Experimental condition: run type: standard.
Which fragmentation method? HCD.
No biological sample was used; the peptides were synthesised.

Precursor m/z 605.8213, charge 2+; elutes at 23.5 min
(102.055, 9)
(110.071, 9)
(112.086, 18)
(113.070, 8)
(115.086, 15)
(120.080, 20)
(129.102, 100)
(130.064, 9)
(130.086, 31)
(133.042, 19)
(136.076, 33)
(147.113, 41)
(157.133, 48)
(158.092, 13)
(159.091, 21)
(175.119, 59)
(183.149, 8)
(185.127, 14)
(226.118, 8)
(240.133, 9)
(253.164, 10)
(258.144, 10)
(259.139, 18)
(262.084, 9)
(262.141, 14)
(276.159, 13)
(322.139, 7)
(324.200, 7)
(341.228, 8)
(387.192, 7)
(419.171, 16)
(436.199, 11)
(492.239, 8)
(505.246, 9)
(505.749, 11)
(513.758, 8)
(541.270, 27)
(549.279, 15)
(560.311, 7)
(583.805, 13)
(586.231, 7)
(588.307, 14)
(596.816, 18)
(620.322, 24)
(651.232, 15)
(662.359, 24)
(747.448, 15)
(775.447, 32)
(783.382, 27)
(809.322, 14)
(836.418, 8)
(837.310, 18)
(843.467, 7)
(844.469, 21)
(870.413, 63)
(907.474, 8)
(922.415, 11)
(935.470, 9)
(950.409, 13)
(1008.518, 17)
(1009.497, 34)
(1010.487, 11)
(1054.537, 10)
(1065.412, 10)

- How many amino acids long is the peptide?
  10 residues long.

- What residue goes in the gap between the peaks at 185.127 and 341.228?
  The step is 156.101; arginine (R) has residue mass 156.101 and matches it.

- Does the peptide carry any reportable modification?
  Yes. On the peptide: carbamidomethylation on C8.

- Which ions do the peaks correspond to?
  175.12	y1 +R
436.20	y3 +C(+57.02)T
549.28	y4 +L
620.32	y5 +A
783.38	y6 +Y
870.41	y7 +S
513.76	y8^2+ +R
185.13	b2 +AL
341.23	b3 +R
662.36	b6 +SYA
775.45	b7 +L
935.47	b8 +C(+57.02)
158.09	y1-17
259.14	y2-17
419.17	y3-17
1008.52	y8-18
1009.50	y8-17
505.25	y8-17^2+
324.20	b3-17
157.13	a2
747.45	a7
907.47	a8
596.82	prec-18^2+
262.08	int(C(+57.02)T)
322.14	int(SYA)
112.09	imm R-17
133.04	imm C(cam)
136.08	imm Y
505.75	y8-17^2+ isotope

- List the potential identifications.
  1. ALRSYALC(+57.02)TR (confidence 99%)

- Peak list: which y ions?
  y1, y3, y4, y5, y6, y7 and y8.

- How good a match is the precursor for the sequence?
  Compared with the calculated m/z (605.8217), the error amounts to -0.6 ppm.

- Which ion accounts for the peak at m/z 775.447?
  The annotation at m/z 775.447 is b7, which stands for the first 7 residues (ALRSYAL), charge 1+.